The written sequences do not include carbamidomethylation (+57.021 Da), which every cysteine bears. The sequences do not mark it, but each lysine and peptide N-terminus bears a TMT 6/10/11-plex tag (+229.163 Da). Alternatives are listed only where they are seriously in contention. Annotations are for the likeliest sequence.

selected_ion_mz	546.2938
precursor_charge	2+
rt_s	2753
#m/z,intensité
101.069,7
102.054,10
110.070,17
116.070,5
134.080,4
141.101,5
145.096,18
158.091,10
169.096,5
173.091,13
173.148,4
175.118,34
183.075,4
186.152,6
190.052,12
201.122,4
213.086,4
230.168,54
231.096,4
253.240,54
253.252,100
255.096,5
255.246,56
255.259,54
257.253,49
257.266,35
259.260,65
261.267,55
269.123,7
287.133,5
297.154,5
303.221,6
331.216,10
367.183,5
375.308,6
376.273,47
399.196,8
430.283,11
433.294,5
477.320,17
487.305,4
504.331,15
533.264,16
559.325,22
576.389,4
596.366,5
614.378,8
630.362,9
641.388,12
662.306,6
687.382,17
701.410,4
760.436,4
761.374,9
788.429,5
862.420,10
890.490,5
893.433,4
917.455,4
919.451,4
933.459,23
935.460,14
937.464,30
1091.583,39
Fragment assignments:
m/z 102.054: imm(E)
m/z 158.091: y1-NH3+
m/z 175.118: y1+
m/z 230.168: tag ion
m/z 287.133: y2-NH3+
m/z 303.221: a1+
m/z 331.216: b1+
m/z 430.283: b2+
m/z 533.264: y5+
m/z 559.325: b3+
m/z 630.362: b4+
m/z 662.306: y6+
m/z 687.382: b5+
m/z 760.436: a6+
m/z 761.374: y7+
m/z 788.429: b6+
m/z 1091.583: parent+
Putative peptide: TVEAGTER, probability 0.90
PTMs: only the fixed ones
Theoretical neutral mass: 1090.5821 Da
Intensity explained: 24%
Cleavages seen: 7 of 7
Residues the ladder does not order: none

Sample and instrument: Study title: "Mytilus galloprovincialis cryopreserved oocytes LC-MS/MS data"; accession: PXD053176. In terms of species, the sample is from Mytilus galloprovincialis. The peptides come from proteins digested with trypsin. Run on LTQ Orbitrap Elite.